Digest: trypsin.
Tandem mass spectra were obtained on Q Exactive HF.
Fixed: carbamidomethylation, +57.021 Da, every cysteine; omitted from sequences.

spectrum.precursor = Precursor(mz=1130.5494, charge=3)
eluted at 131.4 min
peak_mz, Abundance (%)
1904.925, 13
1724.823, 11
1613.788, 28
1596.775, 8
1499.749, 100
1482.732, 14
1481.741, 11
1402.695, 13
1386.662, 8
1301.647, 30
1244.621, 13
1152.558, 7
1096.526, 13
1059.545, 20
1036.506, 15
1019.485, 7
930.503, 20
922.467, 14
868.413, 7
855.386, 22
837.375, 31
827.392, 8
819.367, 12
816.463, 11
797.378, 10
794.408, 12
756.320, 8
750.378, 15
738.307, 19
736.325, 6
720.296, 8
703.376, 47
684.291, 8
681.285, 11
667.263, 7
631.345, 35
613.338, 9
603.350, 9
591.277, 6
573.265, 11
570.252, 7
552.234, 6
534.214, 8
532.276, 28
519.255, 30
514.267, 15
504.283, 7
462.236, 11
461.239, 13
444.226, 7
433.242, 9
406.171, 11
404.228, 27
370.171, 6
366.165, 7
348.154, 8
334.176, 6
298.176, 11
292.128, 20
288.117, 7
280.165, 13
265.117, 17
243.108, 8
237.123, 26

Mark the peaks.
404.228: y3+ | 519.255: y4+ | 703.376: y6+ | 816.463: y7+ | 930.503: y8+ | 1059.545: y9+ | 1244.621: y11+ | 1301.647: y12+ | 1402.695: y13+ | 1499.749: y14+ | 750.378: y14++ | 1613.788: y15+ | 1904.925: y17+ | 265.117: b2+ | 366.165: b3+ | 552.234: b5+ | 756.320: b7+ | 855.386: b8+ | 1152.558: b11+ | 1386.662: b13+ | 1481.741: y14-H2O+ | 1482.732: y14-NH3+ | 1596.775: y15-NH3+ | 1724.823: y16-NH3+ | 348.154: b3-H2O+ | 534.214: b5-H2O+ | 681.285: b6-H2O+ | 738.307: b7-H2O+ | 837.375: b8-H2O+ | 237.123: a2+ | 827.392: a8+ | 243.108: internal-QN | 280.165: internal-PSL-H2O | 288.117: internal-TEG | 292.128: internal-YQ | 298.176: internal-PSL | 334.176: internal-YAV | 370.171: internal-NPTG | 406.171: internal-YQN | 461.239: internal-PSLY | 462.236: internal-AVYQ | 532.276: internal-PSLYA | 570.252: internal-PTGNAE | 631.345: internal-PSLYAV

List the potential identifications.
TYTEGFGVPSLYAVYQNPTGNAENIALDWAK
Match confidence: 99%

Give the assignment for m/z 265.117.
The signal at m/z 265.117 corresponds to b2+, namely the first 2 residues (TY), charge 1+.

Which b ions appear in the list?
b2, b3, b5, b7, b8, b11 and b13.

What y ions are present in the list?
y3, y4, y6, y7, y8, y9, y11, y12, y13, y14, y15 and y17.